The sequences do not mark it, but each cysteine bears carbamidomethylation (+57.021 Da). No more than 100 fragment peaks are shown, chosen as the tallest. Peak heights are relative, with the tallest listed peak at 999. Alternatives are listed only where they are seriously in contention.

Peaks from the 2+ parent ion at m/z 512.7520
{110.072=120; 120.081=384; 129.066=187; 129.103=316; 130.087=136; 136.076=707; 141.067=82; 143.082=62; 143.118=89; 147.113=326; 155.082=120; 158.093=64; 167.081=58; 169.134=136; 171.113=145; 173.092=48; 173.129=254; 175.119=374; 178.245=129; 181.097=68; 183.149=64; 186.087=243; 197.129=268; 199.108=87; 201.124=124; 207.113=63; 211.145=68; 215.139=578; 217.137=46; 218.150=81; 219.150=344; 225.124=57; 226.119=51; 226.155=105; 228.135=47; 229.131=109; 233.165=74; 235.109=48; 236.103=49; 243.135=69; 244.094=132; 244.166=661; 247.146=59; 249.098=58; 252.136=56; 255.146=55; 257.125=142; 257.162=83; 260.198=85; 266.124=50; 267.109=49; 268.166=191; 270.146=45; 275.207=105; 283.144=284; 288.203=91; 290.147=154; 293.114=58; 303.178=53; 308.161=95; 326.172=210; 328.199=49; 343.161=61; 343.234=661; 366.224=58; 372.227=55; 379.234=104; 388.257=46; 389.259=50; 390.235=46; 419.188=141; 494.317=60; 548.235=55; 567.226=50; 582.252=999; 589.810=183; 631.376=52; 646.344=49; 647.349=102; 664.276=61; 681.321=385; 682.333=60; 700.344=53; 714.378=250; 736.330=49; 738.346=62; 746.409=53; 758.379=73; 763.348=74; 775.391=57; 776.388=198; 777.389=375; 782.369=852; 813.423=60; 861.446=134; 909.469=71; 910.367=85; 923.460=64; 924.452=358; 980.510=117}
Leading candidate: EITVYEDR
Posterior probability: 0.99
Mods: none
Monoisotopic mass: 1023.4873 Da
Precursor error: +2.1 ppm
Intensity explained: 30%
Cleavages seen: 6 of 7
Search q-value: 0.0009
Source protein: Large ribosomal subunit protein uL11 (rplK, Q2RFN5)
Peak labels: 582.252 = y4, 782.369 = y6, 136.076 = immonium Y, 215.139 = a2, 681.321 = y5, 175.119 = y1, 326.172 = b3-H2O, 290.147 = y2, 419.188 = y3, 243.135 = b2, 158.093 = y1-NH3, 225.124 = b2-H2O

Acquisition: The sample analysed here came from Moorella thermoacetica ATCC 39073. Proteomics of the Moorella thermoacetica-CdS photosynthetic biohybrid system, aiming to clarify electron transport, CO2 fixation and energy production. Recorded for this sample: strain: ATCC 39073. Digestion of the proteins employed trypsin. The mass spectrometer used was Orbitrap Fusion Lumos, with HCD as the fragmentation method.